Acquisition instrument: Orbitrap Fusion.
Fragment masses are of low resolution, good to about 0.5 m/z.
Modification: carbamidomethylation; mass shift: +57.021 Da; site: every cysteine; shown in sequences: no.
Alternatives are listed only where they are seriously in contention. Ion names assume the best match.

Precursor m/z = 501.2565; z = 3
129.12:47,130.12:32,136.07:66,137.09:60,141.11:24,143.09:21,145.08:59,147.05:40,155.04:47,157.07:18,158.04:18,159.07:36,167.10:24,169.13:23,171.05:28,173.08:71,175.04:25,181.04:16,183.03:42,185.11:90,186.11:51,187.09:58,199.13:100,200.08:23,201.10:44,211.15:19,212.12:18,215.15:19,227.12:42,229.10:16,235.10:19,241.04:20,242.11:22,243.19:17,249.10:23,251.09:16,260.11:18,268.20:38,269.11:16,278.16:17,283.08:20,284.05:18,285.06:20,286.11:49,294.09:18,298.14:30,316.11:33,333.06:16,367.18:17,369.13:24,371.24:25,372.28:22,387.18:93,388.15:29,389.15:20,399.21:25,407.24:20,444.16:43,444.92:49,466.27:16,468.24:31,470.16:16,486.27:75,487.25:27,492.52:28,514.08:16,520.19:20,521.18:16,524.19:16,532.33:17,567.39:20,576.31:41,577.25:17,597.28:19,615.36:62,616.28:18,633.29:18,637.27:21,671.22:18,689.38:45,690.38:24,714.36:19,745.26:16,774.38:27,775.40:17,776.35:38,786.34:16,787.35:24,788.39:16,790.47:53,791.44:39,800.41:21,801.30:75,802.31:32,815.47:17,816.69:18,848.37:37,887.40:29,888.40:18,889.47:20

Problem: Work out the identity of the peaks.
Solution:
ion	m/z
a2	145.08
b2-H2O	155.04
y1-H2O	167.10
b2	173.08
y1	185.11
b3	286.11
y2-H2O	298.14
y2	316.11
y3-H2O	369.13
y3	387.18
y3 13C	388.15
b4	399.21
b9²⁺	444.16
y4-H2O	468.24
y4	486.27
y4 13C	487.25
y5-H2O	597.28
y5	615.36
y5 13C	616.28
y7	801.30
y7 13C	802.31
b9	887.40
b9 13C	888.40

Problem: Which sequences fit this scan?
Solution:
1. TALINSTGEEVAMR(+10.01) (prob. 0.99)